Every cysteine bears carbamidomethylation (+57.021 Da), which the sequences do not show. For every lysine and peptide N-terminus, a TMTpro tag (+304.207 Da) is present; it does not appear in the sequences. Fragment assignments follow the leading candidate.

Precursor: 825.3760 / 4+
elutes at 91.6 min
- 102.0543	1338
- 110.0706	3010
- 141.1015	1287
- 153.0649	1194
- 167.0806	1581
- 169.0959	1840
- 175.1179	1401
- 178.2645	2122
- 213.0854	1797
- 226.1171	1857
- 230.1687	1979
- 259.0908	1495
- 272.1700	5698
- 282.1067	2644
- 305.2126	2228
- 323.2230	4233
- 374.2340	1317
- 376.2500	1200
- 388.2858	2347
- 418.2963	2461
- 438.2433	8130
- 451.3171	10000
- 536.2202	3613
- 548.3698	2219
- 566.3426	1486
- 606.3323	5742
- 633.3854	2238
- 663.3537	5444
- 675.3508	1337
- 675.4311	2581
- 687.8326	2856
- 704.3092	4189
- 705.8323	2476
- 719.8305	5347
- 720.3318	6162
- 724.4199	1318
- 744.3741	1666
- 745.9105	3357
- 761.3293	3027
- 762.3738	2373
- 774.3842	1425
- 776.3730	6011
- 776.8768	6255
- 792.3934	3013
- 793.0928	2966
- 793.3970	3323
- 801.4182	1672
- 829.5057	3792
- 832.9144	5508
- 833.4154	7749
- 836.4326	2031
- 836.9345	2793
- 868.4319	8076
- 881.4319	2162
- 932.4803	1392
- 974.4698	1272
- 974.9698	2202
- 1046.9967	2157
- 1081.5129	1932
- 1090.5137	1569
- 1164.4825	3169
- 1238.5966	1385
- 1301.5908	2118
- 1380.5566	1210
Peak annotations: 175.1179: y1, 272.1700: y2, 536.2202: y4, 704.3092: y6, 761.3293: y7, 418.2963: b1, 881.4319: b5, 1301.5908: b9, 719.8305: b10(2+), 776.3730: b11(2+), 832.9144: b12(2+), 868.4319: b13(2+), 974.4698: b15(2+), 438.2433: y4-H3PO4, 606.3323: y6-H3PO4, 663.3537: y7-H3PO4, 792.3934: y8-H3PO4, 226.1171: internal-GPA, 102.0543: immonium E, 110.0706: immonium H, 305.2126: tag ion, 720.3318: b10(2+) M+1, 776.8768: b11(2+) M+1, 833.4154: b12(2+) M+1, 974.9698: b15(2+) M+1
Shortlist:
1. ISTCDSSM(ox)VHIIAPDSGSTEEGPAPS(ph)PR, 98%
Elemental formula: C127[13C]7H218N35[15N]2O53PS2 | Order not fixed by the main ion series: S2-D5, S6-V9, P14-D15, S16-E21, P23-A24, P25-S26

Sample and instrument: Experimental condition: fraction: 6. Proteins were digested with trypsin. Spectra were acquired by HCD fragmentation.